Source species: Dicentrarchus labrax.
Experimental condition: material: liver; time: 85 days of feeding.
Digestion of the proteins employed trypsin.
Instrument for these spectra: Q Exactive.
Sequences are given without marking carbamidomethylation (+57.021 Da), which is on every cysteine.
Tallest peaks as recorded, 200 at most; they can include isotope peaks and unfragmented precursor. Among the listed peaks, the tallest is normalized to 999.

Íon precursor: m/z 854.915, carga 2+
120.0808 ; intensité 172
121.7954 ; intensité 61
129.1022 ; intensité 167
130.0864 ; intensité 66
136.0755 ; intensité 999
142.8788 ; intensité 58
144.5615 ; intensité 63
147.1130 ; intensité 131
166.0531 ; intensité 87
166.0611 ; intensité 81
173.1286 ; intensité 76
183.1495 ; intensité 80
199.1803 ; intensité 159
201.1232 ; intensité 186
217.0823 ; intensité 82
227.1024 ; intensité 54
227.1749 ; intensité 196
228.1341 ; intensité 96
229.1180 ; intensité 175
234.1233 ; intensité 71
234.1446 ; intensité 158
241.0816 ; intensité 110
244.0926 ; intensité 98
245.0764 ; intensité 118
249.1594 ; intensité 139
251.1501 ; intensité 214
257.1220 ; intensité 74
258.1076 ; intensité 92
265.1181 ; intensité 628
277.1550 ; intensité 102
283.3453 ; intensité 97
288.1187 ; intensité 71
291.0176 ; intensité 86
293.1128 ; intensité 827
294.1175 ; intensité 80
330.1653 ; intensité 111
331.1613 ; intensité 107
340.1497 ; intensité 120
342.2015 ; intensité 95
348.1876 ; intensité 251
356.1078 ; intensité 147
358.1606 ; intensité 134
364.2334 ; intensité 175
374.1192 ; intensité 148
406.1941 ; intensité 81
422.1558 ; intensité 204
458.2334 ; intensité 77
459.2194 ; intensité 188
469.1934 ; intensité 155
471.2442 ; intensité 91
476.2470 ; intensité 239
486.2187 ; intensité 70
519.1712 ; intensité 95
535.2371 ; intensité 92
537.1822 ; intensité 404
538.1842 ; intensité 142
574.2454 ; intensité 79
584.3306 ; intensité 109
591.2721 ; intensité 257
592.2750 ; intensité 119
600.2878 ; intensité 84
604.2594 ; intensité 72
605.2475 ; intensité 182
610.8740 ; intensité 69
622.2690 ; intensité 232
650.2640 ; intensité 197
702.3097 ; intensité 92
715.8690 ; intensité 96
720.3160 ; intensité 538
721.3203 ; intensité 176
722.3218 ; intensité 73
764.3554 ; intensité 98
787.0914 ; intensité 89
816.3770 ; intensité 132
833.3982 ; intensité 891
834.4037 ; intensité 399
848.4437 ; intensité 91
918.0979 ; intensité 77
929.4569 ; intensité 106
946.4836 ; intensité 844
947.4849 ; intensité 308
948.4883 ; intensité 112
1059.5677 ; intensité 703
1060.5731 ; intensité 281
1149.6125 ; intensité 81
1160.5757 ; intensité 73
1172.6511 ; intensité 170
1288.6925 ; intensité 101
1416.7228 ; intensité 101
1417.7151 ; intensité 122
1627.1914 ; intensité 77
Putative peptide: YEEDILLLEDQNSK 0.99
Molecular formula: C74H117N17O29
Share of listed intensity explained: 77%
Protein match: Myosin-10 (LOC127356306, A0A8C4I0B1)
Residues: 1014-1027
Species: Dicentrarchus labrax
Observed mass: 1707.815 Da
Order not shown by the fragments: Y1-E2
Marked peaks: 129.1022 = y1-H2O | 130.0864 = y1-NH3 | 136.0755 = imm Y | 147.1130 = y1 | 199.1803 = int(IL-CO) | 201.1232 = int(DI-CO) | 217.0823 = int(ED-CO) | 227.1749 = int(IL) | 229.1180 = int(DI) | 234.1446 = y2 | 244.0926 = int(DQ) | 245.0764 = int(ED) | 265.1181 = a2 | 293.1128 = b2 | 294.1175 = b2 M+1 | 331.1613 = y3-NH3 | 340.1497 = int(EDI-H2O) | 342.2015 = int(DIL) | 348.1876 = y3 | 356.1078 = int(EED-H2O) | 358.1606 = int(EDI) | 374.1192 = int(EED) | 422.1558 = b3 | 458.2334 = y4-H2O | 459.2194 = y4-NH3 | 471.2442 = int(EDIL) | 476.2470 = y4 | 486.2187 = int(LEDQ) | 519.1712 = b4-H2O | 537.1822 = b4 | 538.1842 = b4 M+1 | 574.2454 = y5-NH3 | 591.2721 = y5 | 592.2750 = y5 M+1 | 622.2690 = a5 | 650.2640 = b5 | 702.3097 = y6-H2O | 720.3160 = y6 | 721.3203 = y6 M+1 | 722.3218 = y6 M+2 | 816.3770 = y7-NH3 | 833.3982 = y7 | 834.4037 = y7 M+1 | 929.4569 = y8-NH3 | 946.4836 = y8 | 947.4849 = y8 M+1 | 948.4883 = y8 M+2 | 1059.5677 = y9 | 1060.5731 = y9 M+1 | 1172.6511 = y10 | 1416.7228 = y12 | 1417.7151 = y12 M+1